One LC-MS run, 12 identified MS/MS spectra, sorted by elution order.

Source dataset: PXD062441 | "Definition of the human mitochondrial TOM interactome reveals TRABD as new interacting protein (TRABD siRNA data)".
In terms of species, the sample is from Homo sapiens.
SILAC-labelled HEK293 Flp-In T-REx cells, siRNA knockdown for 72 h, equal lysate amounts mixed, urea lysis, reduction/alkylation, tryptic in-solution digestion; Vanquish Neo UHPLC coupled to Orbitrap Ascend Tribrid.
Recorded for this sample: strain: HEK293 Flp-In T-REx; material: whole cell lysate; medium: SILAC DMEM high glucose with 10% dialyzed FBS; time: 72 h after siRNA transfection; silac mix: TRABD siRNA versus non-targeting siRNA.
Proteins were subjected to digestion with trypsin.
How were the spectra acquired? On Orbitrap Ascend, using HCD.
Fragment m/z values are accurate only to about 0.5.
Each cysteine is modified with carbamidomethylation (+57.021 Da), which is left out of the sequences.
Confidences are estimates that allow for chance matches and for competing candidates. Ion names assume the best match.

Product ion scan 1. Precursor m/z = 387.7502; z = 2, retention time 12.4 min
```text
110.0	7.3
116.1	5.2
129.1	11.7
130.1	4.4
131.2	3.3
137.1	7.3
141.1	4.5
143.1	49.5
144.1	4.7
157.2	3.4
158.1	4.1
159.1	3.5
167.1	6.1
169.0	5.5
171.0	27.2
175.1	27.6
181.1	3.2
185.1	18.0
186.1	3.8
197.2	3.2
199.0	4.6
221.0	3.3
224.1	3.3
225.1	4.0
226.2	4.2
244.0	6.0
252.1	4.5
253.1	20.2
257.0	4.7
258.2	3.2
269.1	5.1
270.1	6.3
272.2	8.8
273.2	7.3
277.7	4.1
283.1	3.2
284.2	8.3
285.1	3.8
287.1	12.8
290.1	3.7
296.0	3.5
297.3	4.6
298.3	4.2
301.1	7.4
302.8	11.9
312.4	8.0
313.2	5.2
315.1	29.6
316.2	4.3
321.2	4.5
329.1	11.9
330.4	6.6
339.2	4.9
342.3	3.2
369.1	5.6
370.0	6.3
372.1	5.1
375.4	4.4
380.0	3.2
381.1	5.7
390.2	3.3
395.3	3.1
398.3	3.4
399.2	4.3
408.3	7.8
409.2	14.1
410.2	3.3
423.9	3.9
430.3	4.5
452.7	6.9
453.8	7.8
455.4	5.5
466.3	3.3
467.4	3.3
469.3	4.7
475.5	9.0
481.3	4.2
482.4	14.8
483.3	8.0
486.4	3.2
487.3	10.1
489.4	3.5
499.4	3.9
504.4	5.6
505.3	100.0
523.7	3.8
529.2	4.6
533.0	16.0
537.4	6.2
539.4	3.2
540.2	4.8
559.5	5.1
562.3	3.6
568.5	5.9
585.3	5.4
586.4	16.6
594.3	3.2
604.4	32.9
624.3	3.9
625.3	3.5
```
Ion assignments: 185.1 y(1) +R(+10); 321.2 y(2) +K(+8); 408.3 y(3) +S; 505.3 y(4) +P; 604.4 y(5) +V; 302.8 y(5)(2+); 171.0 b(2) +AV; 487.3 y(4)-18; 586.4 y(5)-18; 143.1 a(2); 253.1 y(4)(2+) or b(3)-17
Ranked matches:
  AVVPSK(+8)R(+10) | confident

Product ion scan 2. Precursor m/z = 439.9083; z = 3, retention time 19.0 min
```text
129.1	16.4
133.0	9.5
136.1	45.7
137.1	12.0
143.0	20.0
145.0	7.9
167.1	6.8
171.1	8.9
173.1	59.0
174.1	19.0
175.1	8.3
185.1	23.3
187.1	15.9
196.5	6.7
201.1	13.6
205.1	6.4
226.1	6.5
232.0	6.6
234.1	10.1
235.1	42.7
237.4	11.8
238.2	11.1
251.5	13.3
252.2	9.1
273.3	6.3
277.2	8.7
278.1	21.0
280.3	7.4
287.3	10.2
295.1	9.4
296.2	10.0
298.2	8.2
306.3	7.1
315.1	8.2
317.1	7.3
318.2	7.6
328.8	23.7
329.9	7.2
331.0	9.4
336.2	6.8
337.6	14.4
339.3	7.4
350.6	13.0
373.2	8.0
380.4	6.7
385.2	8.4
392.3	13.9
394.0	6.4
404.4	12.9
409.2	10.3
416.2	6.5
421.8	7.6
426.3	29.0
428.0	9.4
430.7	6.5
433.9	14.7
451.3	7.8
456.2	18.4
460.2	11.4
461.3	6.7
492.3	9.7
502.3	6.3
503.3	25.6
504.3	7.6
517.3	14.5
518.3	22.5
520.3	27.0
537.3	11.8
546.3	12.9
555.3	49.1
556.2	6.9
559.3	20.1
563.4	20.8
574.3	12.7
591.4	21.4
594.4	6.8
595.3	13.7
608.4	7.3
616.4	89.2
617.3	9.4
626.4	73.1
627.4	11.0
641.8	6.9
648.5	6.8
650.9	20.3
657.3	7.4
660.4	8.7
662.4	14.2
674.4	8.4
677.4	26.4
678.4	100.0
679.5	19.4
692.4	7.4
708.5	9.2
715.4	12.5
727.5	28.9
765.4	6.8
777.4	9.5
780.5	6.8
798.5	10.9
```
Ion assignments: 185.1 y(1) +R(+10); 298.2 y(2) +I; 426.3 y(3) +Q; 555.3 y(4) +E; 626.4 y(5) +A; 727.5 y(6) +T; 798.5 y(7) +A; 595.3 y(10)(2+) +R(+10)PQ; 392.3 b(3) +QR(+10)P; 520.3 b(4) +Q; 591.4 b(5) +A; 296.2 b(5)(2+); 692.4 b(6) +T; 280.3 y(2)-18; 409.2 y(3)-17; 537.3 y(4)-18; 608.4 y(5)-18; 277.2 b(2)-18; 674.4 b(6)-18; 492.3 a(4); 503.3 b(4)-17 or y(9)-18(2+); 556.2 y(4) M+1; 627.4 y(5) M+1
Ranked matches:
  QR(+10)PQATAEQIR(+10) | confident

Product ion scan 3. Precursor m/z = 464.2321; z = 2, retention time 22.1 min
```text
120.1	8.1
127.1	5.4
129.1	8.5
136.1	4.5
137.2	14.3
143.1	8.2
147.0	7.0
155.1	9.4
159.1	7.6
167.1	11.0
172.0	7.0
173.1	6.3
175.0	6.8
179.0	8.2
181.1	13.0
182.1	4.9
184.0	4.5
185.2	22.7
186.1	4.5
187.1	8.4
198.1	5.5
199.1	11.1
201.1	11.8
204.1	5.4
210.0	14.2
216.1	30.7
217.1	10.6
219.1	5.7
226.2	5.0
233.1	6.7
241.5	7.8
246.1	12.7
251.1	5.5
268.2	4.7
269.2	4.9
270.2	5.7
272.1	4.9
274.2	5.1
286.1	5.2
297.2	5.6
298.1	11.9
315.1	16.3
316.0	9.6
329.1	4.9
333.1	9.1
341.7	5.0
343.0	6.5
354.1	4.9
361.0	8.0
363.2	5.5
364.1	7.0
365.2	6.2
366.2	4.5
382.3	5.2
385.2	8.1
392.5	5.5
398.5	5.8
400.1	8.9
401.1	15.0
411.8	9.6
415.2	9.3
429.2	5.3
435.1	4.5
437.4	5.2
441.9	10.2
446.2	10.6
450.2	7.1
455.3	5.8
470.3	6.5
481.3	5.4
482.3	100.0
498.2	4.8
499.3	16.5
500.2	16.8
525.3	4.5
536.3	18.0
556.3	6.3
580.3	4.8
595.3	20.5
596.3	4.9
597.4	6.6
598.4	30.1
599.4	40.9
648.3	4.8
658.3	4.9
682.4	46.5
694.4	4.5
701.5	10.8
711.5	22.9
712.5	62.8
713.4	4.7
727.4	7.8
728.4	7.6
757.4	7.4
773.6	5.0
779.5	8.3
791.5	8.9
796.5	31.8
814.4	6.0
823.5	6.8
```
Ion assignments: 185.2 y(1) +R(+10); 385.2 y(3) +AE; 482.3 y(4) +P; 595.3 y(5) +L; 298.1 y(5)(2+); 682.4 y(6) +S; 796.5 y(7) +N; 246.1 b(2) +MN; 333.1 b(3) +S; 446.2 b(4) +L; 167.1 y(1)-18; 315.1 b(3)-18; 429.2 b(4)-17; 525.3 b(5)-18
Ranked matches:
  MNSLPAER(+10) | confident

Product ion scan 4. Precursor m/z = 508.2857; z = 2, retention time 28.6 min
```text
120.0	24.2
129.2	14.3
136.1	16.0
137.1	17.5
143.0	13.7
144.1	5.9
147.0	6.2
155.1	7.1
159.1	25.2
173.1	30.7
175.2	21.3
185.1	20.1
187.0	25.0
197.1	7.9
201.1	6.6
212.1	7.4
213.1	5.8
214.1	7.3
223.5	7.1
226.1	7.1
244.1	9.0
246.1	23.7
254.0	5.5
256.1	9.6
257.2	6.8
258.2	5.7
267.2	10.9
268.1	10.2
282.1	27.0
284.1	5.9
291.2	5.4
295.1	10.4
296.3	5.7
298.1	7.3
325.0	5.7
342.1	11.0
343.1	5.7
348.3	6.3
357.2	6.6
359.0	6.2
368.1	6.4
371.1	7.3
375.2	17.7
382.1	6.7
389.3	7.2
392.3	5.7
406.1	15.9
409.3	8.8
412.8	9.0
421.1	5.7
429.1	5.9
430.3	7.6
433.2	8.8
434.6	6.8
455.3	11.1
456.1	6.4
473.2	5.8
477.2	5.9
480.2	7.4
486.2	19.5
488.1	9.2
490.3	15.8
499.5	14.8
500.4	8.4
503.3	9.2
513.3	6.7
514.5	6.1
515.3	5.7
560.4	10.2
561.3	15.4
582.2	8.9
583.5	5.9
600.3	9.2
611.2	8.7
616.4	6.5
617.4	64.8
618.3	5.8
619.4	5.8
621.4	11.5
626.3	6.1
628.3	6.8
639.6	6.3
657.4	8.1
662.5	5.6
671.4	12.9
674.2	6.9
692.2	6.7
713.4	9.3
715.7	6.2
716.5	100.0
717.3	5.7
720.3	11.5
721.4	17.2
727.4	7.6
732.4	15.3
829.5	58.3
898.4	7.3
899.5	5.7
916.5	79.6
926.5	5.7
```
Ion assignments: 155.1 y(1) +K(+8); 212.1 y(2) +G; 375.2 y(3) +Y; 503.3 y(4) +Q; 617.4 y(5) +N; 716.5 y(6) +V; 829.5 y(7) +I; 916.5 y(8) +S; 187.0 b(2) +VS; 513.3 b(5) +IVN; 137.1 y(1)-18; 357.2 y(3)-18; 600.3 y(5)-17; 898.4 y(8)-18; 282.1 b(3)-18; 159.1 a(2); 499.5 precursor-18(2+); 136.1 imm Y; 618.3 y(5) M+1; 717.3 y(6) M+1
Ranked matches:
  VSIVNQYGK(+8) | confident

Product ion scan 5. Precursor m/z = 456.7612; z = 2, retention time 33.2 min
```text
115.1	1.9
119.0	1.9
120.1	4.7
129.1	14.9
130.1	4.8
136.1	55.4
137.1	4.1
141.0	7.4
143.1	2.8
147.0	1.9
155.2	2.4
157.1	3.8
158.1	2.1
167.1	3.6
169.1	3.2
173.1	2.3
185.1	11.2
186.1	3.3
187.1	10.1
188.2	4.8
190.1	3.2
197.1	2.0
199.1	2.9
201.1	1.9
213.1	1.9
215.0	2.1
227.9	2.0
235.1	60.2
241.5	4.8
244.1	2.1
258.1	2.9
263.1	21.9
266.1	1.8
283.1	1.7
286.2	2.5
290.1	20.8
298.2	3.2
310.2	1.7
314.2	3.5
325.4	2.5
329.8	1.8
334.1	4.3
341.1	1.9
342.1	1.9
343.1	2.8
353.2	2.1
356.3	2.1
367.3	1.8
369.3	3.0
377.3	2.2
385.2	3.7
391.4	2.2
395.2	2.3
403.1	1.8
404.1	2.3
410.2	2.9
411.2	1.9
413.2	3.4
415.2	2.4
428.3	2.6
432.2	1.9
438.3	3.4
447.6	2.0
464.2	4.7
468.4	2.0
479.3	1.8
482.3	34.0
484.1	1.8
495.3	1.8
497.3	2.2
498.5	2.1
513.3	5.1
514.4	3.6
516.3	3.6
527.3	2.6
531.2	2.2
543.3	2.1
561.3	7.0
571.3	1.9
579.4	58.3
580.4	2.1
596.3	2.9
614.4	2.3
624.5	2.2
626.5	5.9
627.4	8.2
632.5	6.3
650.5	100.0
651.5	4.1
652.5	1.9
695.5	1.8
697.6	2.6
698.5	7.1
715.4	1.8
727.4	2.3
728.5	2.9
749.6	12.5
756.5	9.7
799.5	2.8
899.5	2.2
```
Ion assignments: 185.1 y(1) +R(+10); 298.2 y(2) +L; 385.2 y(3) +S; 482.3 y(4) +P; 579.4 y(5) +P; 290.1 y(5)(2+); 650.5 y(6) +A; 749.6 y(7) +V; 263.1 b(2) +YV; 334.1 b(3) +A; 728.5 b(7); 632.5 y(6)-18; 413.2 b(4)-18; 235.1 a(2); 580.4 y(5) M+1; 651.5 y(6) M+1
Ranked matches:
  YVAPPSLR(+10) | confident

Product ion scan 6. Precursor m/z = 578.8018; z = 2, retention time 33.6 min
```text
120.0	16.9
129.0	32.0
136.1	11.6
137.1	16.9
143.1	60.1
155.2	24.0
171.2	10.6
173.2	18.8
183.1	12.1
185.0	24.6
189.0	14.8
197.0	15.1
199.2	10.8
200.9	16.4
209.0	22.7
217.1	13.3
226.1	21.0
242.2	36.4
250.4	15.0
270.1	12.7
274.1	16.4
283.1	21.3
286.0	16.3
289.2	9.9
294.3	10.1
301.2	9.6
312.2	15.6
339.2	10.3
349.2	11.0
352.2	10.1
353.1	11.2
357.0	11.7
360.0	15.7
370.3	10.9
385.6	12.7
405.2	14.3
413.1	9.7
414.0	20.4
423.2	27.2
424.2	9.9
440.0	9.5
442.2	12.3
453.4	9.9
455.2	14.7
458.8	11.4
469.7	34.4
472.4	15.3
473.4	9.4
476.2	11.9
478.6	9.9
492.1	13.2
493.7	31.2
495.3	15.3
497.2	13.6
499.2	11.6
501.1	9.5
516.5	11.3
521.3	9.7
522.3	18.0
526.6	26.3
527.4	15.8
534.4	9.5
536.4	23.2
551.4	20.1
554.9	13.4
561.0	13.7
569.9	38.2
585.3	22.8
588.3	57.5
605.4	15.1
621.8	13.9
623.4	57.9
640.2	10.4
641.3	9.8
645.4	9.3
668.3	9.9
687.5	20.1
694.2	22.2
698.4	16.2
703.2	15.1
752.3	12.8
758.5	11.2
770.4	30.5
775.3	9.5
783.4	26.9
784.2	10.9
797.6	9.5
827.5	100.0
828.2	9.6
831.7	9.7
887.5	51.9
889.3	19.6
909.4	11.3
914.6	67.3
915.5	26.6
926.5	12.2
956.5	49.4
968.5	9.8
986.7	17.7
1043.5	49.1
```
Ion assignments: 423.2 y(3) +HTR(+10); 536.4 y(4) +I; 623.4 y(5) +S; 770.4 y(6) +F; 827.5 y(7) +G; 956.5 y(8) +E; 1043.5 y(9) +S; 522.3 y(9)(2+); 605.4 y(5)-18; 183.1 b(2)-18; 173.2 a(2); 312.2 b(3)-18 or y(5)(2+); 405.2 y(3)-18 or y(7)-18(2+); 569.9 precursor-18(2+); 120.0 imm F; 424.2 y(3) M+1
Ranked matches:
  LSEGFSIHTR(+10) | confident

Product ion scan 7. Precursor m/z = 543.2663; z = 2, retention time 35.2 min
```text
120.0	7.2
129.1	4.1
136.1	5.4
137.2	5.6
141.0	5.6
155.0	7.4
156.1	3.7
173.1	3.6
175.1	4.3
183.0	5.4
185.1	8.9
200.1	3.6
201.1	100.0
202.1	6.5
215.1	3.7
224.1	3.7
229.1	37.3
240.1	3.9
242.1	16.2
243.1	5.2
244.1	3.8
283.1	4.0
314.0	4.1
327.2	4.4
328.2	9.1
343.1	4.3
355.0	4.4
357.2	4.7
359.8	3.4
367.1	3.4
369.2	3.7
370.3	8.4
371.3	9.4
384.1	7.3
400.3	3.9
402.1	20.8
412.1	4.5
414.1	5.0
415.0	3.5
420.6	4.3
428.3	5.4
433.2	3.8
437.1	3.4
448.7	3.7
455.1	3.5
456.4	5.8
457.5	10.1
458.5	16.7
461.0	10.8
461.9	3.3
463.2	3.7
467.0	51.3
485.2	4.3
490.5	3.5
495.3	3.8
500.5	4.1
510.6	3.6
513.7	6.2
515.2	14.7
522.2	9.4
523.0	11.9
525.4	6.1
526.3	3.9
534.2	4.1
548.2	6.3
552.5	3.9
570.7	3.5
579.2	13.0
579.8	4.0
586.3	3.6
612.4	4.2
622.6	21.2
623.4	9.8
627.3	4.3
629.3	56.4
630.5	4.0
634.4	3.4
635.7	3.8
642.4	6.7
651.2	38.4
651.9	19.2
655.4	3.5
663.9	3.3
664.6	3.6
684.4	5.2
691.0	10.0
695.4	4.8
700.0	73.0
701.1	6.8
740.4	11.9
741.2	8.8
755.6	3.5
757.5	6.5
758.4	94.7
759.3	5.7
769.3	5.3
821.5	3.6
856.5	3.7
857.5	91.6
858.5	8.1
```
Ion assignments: 185.1 y(1) +R(+10); 242.1 y(2) +G; 402.1 y(3) +C; 515.2 y(4) +I; 629.3 y(5) +N; 758.4 y(6) +E; 857.5 y(7) +V; 229.1 b(2) +DI; 328.2 b(3) +V; 684.4 b(6) +ENI; 224.1 y(2)-18; 384.1 y(3)-18; 740.4 y(6)-18; 201.1 a(2); 630.5 y(5) M+1; 759.3 y(6) M+1; 858.5 y(7) M+1
Ranked matches:
  DIVENICGR(+10) | confident

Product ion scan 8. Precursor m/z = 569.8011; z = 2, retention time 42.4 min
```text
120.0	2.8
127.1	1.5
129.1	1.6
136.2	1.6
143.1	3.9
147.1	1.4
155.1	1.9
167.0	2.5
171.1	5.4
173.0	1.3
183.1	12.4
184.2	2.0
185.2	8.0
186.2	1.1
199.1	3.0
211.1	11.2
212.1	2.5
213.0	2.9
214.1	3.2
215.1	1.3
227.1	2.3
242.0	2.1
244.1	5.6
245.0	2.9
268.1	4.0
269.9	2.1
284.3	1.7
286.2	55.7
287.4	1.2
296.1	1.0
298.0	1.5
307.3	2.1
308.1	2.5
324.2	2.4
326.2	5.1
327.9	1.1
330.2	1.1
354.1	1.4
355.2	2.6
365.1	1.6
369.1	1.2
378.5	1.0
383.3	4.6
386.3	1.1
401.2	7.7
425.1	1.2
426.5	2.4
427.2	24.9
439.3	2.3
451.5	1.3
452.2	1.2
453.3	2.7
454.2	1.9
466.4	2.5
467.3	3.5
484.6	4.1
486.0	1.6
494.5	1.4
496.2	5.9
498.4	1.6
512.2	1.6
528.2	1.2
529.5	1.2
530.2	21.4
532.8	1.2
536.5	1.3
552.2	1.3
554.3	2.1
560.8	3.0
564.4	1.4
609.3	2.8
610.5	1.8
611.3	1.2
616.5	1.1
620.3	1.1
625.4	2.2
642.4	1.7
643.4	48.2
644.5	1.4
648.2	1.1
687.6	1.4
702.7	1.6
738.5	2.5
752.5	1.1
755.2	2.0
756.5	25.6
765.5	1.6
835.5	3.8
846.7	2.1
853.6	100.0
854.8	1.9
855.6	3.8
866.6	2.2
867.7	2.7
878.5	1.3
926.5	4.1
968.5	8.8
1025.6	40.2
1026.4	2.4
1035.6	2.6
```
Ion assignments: 185.2 y(1) +R(+10); 401.2 y(3) +DT; 530.2 y(4) +E; 643.4 y(5) +L; 756.5 y(6) +L; 853.6 y(7) +P; 427.2 y(7)(2+); 968.5 y(8) +D; 1025.6 y(9) +G; 171.1 b(2) +IG; 496.2 b(5) +DPL; 609.3 b(6) +L; 167.0 y(1)-18; 625.4 y(5)-18; 143.1 a(2); 355.2 a(4); 926.5 a(9); 286.2 y(2) or b(3); 644.5 y(5) M+1; 1026.4 y(9) M+1
Ranked matches:
  IGDPLLEDTR(+10) | confident

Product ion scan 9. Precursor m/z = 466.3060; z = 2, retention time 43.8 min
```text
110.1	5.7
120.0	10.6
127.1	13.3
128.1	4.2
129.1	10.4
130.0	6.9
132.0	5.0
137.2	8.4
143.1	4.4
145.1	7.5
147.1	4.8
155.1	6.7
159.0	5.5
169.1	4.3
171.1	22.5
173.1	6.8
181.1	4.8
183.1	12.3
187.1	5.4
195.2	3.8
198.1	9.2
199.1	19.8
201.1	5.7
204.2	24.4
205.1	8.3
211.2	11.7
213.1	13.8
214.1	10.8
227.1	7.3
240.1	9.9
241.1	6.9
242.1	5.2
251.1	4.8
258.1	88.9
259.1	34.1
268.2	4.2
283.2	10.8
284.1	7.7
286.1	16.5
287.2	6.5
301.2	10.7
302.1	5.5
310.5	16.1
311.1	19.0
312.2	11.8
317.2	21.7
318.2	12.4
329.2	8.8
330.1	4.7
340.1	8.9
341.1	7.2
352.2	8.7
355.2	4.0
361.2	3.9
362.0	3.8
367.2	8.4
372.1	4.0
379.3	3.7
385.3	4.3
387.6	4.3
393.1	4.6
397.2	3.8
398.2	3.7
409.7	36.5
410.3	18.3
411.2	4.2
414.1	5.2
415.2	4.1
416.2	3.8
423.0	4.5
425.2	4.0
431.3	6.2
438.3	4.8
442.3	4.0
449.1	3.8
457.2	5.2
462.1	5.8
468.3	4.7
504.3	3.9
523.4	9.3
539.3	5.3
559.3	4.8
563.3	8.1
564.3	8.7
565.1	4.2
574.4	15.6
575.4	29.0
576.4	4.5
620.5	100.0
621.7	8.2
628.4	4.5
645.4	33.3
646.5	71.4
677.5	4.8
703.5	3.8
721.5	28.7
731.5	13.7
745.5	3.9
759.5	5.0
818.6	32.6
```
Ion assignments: 410.3 y(4); 523.4 y(5) +I; 620.5 y(6) +P; 721.5 y(7) +T; 818.6 y(8) +P; 409.7 y(8)(2+); 211.2 b(2) +IP; 312.2 b(3) +T; 137.2 y(1)-18; 703.5 y(7)-18; 504.3 b(5)-18; 759.5 b(8)-18; 183.1 a(2); 311.1 y(3) or y(6)(2+); 411.2 y(4) M+1; 621.7 y(6) M+1
Ranked matches:
  IPTPIVGVK(+8) | confident

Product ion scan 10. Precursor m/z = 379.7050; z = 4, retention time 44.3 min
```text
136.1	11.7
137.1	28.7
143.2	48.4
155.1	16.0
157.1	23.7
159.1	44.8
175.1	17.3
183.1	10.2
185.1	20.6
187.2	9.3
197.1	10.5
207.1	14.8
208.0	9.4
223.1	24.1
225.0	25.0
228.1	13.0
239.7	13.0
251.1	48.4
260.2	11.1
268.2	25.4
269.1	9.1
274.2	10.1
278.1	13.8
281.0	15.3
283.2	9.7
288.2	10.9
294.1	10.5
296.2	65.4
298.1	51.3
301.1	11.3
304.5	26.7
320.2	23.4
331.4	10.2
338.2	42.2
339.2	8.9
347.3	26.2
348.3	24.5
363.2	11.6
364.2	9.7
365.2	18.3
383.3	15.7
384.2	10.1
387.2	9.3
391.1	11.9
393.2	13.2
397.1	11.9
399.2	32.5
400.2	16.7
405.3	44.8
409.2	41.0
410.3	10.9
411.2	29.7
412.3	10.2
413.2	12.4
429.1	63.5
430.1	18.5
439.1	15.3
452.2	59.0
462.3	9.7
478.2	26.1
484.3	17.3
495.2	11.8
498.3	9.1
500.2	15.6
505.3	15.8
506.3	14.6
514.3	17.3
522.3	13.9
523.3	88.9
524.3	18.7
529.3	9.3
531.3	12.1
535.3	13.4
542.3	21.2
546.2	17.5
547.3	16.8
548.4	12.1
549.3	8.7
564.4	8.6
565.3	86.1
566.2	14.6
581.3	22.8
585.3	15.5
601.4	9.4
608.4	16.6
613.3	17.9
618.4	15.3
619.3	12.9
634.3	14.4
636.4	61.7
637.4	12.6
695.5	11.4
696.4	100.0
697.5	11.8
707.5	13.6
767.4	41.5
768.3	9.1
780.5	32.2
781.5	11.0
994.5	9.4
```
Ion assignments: 155.1 y(1) +K(+8); 268.2 y(2) +L; 405.3 y(3) +H; 565.3 y(4) +C; 696.4 y(5) +M; 767.4 y(6) +A; 994.5 y(8) +NL; 185.1 b(2) +LA; 409.2 b(4) +SH; 522.3 b(5) +L; 636.4 b(6) +N; 387.2 y(3)-18; 618.4 b(6)-18; 157.1 a(2); 410.3 b(4) M+1; 566.2 y(4) M+1; 637.4 b(6) M+1; 697.5 y(5) M+1; 768.3 y(6) M+1
Ranked matches:
  LASHLNLAMCHLK(+8) | confident

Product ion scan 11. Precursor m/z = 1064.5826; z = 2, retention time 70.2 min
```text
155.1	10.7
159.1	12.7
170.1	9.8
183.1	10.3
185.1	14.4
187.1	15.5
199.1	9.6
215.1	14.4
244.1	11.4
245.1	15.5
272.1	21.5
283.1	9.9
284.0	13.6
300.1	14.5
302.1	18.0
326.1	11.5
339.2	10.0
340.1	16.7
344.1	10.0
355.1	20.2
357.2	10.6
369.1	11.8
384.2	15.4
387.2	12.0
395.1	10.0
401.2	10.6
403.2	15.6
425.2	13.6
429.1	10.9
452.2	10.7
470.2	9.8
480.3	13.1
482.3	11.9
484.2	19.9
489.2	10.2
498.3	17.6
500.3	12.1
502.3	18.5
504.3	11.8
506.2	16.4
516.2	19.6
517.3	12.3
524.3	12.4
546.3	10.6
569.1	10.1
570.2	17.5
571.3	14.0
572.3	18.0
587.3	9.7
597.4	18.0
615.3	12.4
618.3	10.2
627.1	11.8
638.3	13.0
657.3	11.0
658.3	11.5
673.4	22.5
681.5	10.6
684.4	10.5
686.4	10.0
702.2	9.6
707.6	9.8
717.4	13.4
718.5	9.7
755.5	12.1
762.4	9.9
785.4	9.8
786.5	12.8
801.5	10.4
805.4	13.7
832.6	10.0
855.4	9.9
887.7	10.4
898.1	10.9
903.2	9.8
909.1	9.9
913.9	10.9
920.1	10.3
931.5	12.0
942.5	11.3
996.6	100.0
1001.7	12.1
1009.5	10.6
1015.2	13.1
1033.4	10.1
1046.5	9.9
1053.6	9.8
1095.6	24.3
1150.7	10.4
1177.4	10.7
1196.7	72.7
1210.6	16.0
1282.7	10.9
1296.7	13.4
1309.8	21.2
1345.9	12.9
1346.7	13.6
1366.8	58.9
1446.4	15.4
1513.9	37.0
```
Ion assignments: 155.1 y(1) +K(+8); 283.1 y(3) +GA; 384.2 y(4) +T; 572.3 y(6) +ST; 673.4 y(7) +T; 786.5 y(8) +I; 996.6 y(10) +PL; 1095.6 y(11) +V; 1196.7 y(12) +T; 1309.8 y(13) +I; 1366.8 y(14) +G; 1513.9 y(15) +F; 215.1 b(2) +LT; 272.1 b(3) +G; 401.2 b(4) +E; 516.2 b(5) +D; 615.3 b(6) +V; 762.4 b(7) +F; 498.3 b(5)-18; 597.4 b(6)-18; 801.5 b(8)-18; 187.1 a(2); 244.1 a(3); 587.3 a(6)
Ranked matches:
  LTGEDVFGITVPLITSTTGAK(+8) | confident

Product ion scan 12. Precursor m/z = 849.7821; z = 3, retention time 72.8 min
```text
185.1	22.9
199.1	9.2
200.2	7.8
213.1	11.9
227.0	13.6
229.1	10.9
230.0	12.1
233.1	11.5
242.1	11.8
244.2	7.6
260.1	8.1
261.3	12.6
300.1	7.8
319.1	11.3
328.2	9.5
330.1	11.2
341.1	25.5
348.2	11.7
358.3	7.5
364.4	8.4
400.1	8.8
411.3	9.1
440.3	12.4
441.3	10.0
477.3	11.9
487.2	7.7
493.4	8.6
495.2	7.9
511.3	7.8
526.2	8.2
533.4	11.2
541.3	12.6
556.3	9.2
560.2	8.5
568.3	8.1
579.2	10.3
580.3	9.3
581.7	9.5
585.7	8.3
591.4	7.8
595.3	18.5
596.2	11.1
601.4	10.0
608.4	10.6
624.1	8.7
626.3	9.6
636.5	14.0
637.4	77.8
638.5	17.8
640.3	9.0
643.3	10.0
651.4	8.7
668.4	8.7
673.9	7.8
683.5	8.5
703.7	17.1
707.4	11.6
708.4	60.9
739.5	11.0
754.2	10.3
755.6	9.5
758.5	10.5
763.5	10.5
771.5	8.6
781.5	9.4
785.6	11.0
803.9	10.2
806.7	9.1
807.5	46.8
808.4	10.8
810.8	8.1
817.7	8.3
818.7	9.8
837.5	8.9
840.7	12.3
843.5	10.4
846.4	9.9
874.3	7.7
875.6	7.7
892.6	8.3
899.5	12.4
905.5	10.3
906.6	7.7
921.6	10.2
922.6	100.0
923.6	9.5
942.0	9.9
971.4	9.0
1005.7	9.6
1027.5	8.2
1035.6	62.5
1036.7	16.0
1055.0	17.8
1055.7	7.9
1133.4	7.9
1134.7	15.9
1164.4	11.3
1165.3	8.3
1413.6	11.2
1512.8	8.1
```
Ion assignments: 185.1 y(1) +R(+10); 411.3 y(3) +LL; 637.4 y(5) +PE; 708.4 y(6) +A; 807.5 y(7) +V; 922.6 y(8) +D; 1035.6 y(9) +I; 1134.7 y(10) +V; 781.5 y(14)(2+); 1027.5 y(18)(2+); 261.3 b(2) +LF; 348.2 b(3) +S; 495.2 b(4) +F; 608.4 b(5) +L; 771.5 b(6) +Y; 899.5 b(7) +Q; 643.3 b(11)(2+); 1413.6 b(12) +Q; 707.4 b(12)(2+); 1512.8 b(13) +V; 905.5 y(8)-17; 244.2 b(2)-17; 477.3 b(4)-18; 591.4 b(5)-17; 233.1 a(2); 638.5 y(5) M+1; 808.4 y(7) M+1; 906.6 y(8)-17 M+1; 923.6 y(8) M+1; 1036.7 y(9) M+1
Ranked matches:
  LFSFLYQSSPDQVIDVAPELLR(+10) | confident